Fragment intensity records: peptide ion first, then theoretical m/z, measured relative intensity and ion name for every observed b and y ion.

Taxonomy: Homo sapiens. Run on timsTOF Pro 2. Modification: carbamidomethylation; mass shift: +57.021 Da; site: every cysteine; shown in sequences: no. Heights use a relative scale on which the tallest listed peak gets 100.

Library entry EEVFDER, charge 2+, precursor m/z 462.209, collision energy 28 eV
566.257 / 100.0 [y4]
304.162 / 70.7 [y2]
665.325 / 62.6 [y5]
419.188 / 45.5 [y3]
259.092 / 34.7 [b2]
794.368 / 18.9 [y6]
358.161 / 9.5 [b3]

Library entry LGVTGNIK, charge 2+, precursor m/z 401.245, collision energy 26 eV
688.399 / 100.0 [y7]
532.309 / 86.7 [y5]
431.261 / 82.9 [y4]
631.377 / 55.2 [y6]
542.293 / 38.1 [b6]
260.197 / 21.4 [y2]
374.240 / 14.8 [y3]

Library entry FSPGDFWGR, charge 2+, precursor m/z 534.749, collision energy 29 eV
737.337 / 100.0 [y6]
834.389 / 66.5 [y7]
565.288 / 36.3 [y4]
232.140 / 34.9 [y2]
680.315 / 31.6 [y5]
235.108 / 21.2 [b2]
389.182 / 21.2 [b4]
921.421 / 20.3 [y8]
418.220 / 12.3 [y3]

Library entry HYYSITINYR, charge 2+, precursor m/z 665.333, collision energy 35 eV
301.130 / 100.0 [b2]
1029.536 / 74.4 [y8]
452.225 / 50.6 [y3]
666.357 / 50.6 [y5]
565.309 / 37.5 [y4]
765.357 / 33.3 [b6]
338.182 / 31.5 [y2]
464.193 / 29.8 [b3]
551.225 / 25.0 [b4]
664.309 / 17.3 [b5]
992.484 / 17.3 [b8]
779.441 / 16.1 [y6]
866.473 / 14.9 [y7]
878.441 / 14.3 [b7]
1192.600 / 13.1 [y9]

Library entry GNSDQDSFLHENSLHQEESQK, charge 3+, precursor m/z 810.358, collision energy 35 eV
443.207 / 100.0 [y7++]
600.286 / 77.2 [y10++]
664.807 / 65.8 [y11++]
733.337 / 63.3 [y12++]
906.929 / 63.3 [y15++]
362.203 / 60.7 [y3]
374.131 / 60.7 [b4]
789.879 / 54.4 [y13++]
863.413 / 50.6 [y14++]
704.248 / 48.1 [b7]
1129.501 / 44.3 [y19++]
748.347 / 41.8 [y6]
617.216 / 38.0 [b6]
1034.436 / 32.9 [b18++]
502.189 / 30.4 [b5]
905.393 / 26.6 [b16++]
964.443 / 26.6 [y16++]
620.289 / 25.3 [y5]
885.406 / 13.9 [y7]
1085.985 / 13.9 [y18++]
491.246 / 12.7 [y4]
1199.565 / 12.7 [y10]

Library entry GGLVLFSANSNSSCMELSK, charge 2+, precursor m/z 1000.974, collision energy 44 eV
234.145 / 100.0 [y2]
440.287 / 81.9 [b5]
327.203 / 70.8 [b4]
228.134 / 63.9 [b3]
476.271 / 63.9 [y4]
1256.525 / 59.7 [y11]
607.312 / 58.3 [y5]
347.229 / 55.6 [y3]
587.355 / 44.4 [b6]
1142.482 / 34.7 [y10]
767.343 / 33.3 [y6]
1055.450 / 29.2 [y9]
1561.662 / 29.2 [y14]
941.407 / 15.3 [y8]
674.387 / 13.9 [b7]

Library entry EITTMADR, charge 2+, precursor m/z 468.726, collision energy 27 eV
694.319 / 100.0 [y6]
492.223 / 95.9 [y4]
593.271 / 48.6 [y5]
361.183 / 38.4 [y3]
290.146 / 28.1 [y2]
807.403 / 6.8 [y7]

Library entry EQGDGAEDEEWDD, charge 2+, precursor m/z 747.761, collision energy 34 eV
558.215 / 100.0 [b6]
802.285 / 62.4 [b8]
249.072 / 59.7 [y2]
1180.391 / 50.6 [y10]
931.328 / 49.3 [b9]
435.151 / 46.8 [y3]
687.258 / 35.1 [b7]
693.236 / 33.8 [y5]
1060.370 / 31.2 [b10]
564.194 / 28.6 [y4]
1361.476 / 14.3 [b12]

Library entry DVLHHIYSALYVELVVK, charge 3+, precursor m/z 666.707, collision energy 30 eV
656.838 / 100.0 [b11++]
849.508 / 80.5 [y7]
962.592 / 67.8 [y8]
575.306 / 62.1 [b10++]
439.730 / 51.7 [b7++]
518.764 / 46.0 [b9++]
602.305 / 29.9 [b5]